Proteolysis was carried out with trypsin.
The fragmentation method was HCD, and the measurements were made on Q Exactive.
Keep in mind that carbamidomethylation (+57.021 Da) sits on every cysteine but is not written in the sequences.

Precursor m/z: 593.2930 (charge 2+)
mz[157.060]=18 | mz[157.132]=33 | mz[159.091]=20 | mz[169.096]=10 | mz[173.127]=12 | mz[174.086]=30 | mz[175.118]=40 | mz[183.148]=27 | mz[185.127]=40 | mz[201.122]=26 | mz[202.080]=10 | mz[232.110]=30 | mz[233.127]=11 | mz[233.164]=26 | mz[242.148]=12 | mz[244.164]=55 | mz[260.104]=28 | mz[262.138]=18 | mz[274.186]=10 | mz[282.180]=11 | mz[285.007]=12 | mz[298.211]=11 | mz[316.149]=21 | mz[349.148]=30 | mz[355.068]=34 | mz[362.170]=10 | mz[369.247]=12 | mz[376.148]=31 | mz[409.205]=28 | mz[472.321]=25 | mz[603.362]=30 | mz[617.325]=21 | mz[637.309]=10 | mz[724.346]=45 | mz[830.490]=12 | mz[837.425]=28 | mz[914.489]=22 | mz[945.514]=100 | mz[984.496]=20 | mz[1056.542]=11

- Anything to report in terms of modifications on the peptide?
  Negative.

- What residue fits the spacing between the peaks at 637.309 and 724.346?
  The residue matching the gap of 87.037 is serine (S), residue mass 87.032.

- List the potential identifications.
  NSFISDIFDK
Estimated confidence: 99%

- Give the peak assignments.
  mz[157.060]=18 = ? | mz[157.132]=33 = ? | mz[159.091]=20 = ? | mz[169.096]=10 = ? | mz[173.127]=12 = ? | mz[174.086]=30 = a2 | mz[175.118]=40 = ? | mz[183.148]=27 = ? | mz[185.127]=40 = ? | mz[201.122]=26 = ? | mz[202.080]=10 = b2 | mz[232.110]=30 = ? | mz[233.127]=11 = ? | mz[233.164]=26 = ? | mz[242.148]=12 = ? | mz[244.164]=55 = ? | mz[260.104]=28 = ? | mz[262.138]=18 = y2 | mz[274.186]=10 = ? | mz[282.180]=11 = ? | mz[285.007]=12 = ? | mz[298.211]=11 = ? | mz[316.149]=21 = internal ISD | mz[349.148]=30 = b3 | mz[355.068]=34 = ? | mz[362.170]=10 = ? | mz[369.247]=12 = ? | mz[376.148]=31 = ? | mz[409.205]=28 = y3 | mz[472.321]=25 = ? | mz[603.362]=30 = ? | mz[617.325]=21 = ? | mz[637.309]=10 = y5 | mz[724.346]=45 = y6 | mz[830.490]=12 = ? | mz[837.425]=28 = y7 | mz[914.489]=22 = ? | mz[945.514]=100 = ? | mz[984.496]=20 = y8 | mz[1056.542]=11 = ?

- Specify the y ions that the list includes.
  y2, y3, y5, y6, y7 and y8.

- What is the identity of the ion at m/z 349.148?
  The signal at m/z 349.148 corresponds to b3, namely the first 3 residues (NSF), charge 1+.